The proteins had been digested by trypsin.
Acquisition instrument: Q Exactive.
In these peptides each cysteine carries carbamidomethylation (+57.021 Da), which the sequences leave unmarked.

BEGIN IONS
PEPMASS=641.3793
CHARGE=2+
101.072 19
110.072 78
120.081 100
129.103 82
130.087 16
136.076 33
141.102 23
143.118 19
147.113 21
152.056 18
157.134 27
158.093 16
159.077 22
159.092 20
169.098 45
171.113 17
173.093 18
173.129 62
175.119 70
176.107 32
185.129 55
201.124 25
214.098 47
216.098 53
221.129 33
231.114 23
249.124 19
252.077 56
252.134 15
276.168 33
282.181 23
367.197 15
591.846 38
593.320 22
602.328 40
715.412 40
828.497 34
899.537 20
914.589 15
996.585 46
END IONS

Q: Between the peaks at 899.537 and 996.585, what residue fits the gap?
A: The match is proline (P): gap 97.048, residue mass 97.053.

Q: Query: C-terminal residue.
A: That is arginine (R).

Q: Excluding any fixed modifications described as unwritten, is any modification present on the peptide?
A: No, nothing to report.

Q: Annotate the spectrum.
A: [(175.119, "y1+"), (602.328, "y5+"), (715.412, "y6+"), (828.497, "y7+"), (899.537, "y8+"), (996.585, "y9+"), (185.129, "b2+"), (158.093, "y1-NH3+"), (157.134, "a2+"), (282.181, "internal PAL"), (101.072, "imm Q")]

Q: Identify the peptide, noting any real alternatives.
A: IATPALLAQVER (prob. 0.99)

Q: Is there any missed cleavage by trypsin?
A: None present.

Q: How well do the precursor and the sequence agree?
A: Taking 641.3799 as the calculated m/z, the error equals -0.9 ppm.